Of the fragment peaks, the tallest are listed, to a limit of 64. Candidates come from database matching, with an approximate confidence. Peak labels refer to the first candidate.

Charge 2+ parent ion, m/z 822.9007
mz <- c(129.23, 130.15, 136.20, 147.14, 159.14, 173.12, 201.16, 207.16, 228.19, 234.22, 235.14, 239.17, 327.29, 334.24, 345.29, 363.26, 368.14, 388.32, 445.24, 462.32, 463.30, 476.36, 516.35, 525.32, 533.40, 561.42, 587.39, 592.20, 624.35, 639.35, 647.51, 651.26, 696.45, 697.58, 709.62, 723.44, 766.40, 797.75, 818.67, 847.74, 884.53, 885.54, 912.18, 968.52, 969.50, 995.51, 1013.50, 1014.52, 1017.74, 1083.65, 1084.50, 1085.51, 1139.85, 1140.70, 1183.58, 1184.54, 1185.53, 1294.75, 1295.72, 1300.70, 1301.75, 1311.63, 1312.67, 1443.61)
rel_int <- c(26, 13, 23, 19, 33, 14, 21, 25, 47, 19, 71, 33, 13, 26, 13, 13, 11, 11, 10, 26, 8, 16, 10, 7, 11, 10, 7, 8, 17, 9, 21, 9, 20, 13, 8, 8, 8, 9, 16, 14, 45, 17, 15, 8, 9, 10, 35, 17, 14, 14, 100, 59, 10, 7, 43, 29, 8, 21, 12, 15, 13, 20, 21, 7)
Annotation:
  1084.50 y10
  235.14 b2
  1085.51 y10 M+1
  884.53 y8
  1183.58 y11
  1013.50 y9
  1184.54 y11 M+1
  129.23 y1-H2O
  462.32 b4
  334.24 b3
  207.16 a2
  647.51 y12-H2O^2
  1312.67 y12 M+1
  1311.63 y12
  696.45 y6
  147.14 y1
  234.22 y2
  885.54 y8 M+1
  1014.52 y9 M+1
  476.36 y4
  345.29 y3-H2O
  363.26 y3
  533.40 a5
  995.51 y9-H2O
  561.42 b5
  445.24 b4-NH3
  639.35 y5
  463.30 b4 M+1
Ranked matches:
#1 YAVQVAEGMGYLESK 99%
Chemical formula: C73H113N17O24S
Calculated monoisotopic mass: 1643.7865 Da
Precursor mass error: +0.2 ppm
Protein match: Activated CDC42 kinase 1 (TNK2, Q07912)
Taxon: Homo sapiens
Residues the ladder does not order: Y1-A2, G8-M9

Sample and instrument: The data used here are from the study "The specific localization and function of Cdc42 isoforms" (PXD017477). The specimen is from Homo sapiens. enzyme=trypsin. Measured on Orbitrap Fusion (HCD). Expect fragment mass errors of up to 0.5 m/z.